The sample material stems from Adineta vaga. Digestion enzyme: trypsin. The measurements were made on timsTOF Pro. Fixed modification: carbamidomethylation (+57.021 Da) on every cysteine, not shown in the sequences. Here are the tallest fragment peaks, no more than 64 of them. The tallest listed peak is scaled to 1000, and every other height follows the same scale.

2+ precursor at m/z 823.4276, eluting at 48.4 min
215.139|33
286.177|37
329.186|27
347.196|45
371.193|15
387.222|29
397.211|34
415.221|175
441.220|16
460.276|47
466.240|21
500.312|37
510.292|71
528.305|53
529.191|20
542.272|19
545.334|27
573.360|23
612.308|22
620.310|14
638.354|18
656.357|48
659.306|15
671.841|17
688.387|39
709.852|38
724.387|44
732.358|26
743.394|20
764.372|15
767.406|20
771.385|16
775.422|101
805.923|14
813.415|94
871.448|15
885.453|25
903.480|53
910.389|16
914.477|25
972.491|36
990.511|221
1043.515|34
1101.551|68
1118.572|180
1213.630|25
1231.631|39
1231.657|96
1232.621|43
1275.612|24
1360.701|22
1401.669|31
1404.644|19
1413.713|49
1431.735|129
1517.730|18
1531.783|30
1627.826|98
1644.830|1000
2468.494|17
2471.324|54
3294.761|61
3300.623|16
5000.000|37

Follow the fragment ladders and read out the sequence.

The precursor at m/z 823.4276 with charge 2+ has a neutral mass of 1644.841 Da.

For the y series, read from the C-terminus and start from water plus a proton (19.018):
y(n) 347.196: +328.178 = a gap of unknown composition
y(n) 460.276: +113.080 = L/I
y(n) 573.360: +113.084 = L/I
y(n) 688.387: +115.027 = D
y(n) 775.422: +87.035 = S
y(n) 903.480: +128.058 = Q
y(n) 990.511: +87.031 = S
y(n) 1118.572: +128.061 = Q
y(n) 1231.657: +113.085 = L/I
y(n) 1360.701: +129.044 = E
y(n) 1431.735: +71.034 = A
Going from the last y ion to the whole peptide (MH+): 214.11 = possibly D + V, or L/I + T (order not shown)

b series, read from the N-terminus, beginning at a proton (1.007):
b2 215.139: +214.132 = possibly L/I + T (order not shown)
b3 286.177: +71.038 = A
b4 415.221: +129.044 = E
b5 528.305: +113.084 = L/I
b6 656.357: +128.052 = Q
b7 743.394: +87.037 = S
b8 871.448: +128.054 = Q

So far the sequence reads <214.132>AELQSQSDLL<328.178>, with masses in place of the unread parts. Mass does not tell L from I, so L stands for either.

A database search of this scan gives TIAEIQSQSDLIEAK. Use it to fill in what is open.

Gap 214.132 -> TI (214.132)
Gap 328.178 -> EAK (328.175)
The whole peptide comes to 1644.857 Da, against 1644.841 measured.

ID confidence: highly likely, 90%
Matched peaks:
* 215.139 = b2
* 286.177 = b3
* 329.186 = y3-H2O
* 347.196 = y3
* 371.193 = internal EIQ
* 387.222 = a4
* 397.211 = b4-H2O
* 415.221 = b4
* 460.276 = y4
* 500.312 = a5
* 510.292 = b5-H2O
* 528.305 = b5
* 573.360 = y5
* 638.354 = b6-H2O
* 656.357 = b6
* 671.841 = y12-H2O++
* 688.387 = y6
* 743.394 = b7
* 775.422 = y7
* 871.448 = b8
* 903.480 = y8
* 972.491 = y9-H2O
* 990.511 = y9
* 1101.551 = y10-NH3
* 1118.572 = y10
* 1213.630 = y11-H2O
* 1231.657 = y11
* 1360.701 = y12
* 1413.713 = y13-H2O
* 1431.735 = y13